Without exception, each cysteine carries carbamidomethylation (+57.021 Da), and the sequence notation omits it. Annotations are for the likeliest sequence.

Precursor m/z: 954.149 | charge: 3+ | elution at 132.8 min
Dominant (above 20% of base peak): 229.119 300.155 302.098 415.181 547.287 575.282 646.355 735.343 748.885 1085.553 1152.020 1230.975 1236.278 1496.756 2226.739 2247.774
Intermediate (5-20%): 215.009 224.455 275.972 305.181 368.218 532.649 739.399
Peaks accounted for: y3 305.181, y14 1496.756, y14^2+ 748.885, y21^2+ 1085.553, b2 229.119, b3 300.155, b4 415.181, internal DAD 302.098, internal PLGSGY 575.282
Ranking:
- LDADLYPLGSGYVPEIDSVHDISVGTK, probability 0.60

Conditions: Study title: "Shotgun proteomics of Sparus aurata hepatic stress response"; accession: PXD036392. Organism(s): Sparus aurata. Sample details: material: liver; trial: net handling; time: 45 days. Protease used: trypsin. Acquisition was done on Q Exactive.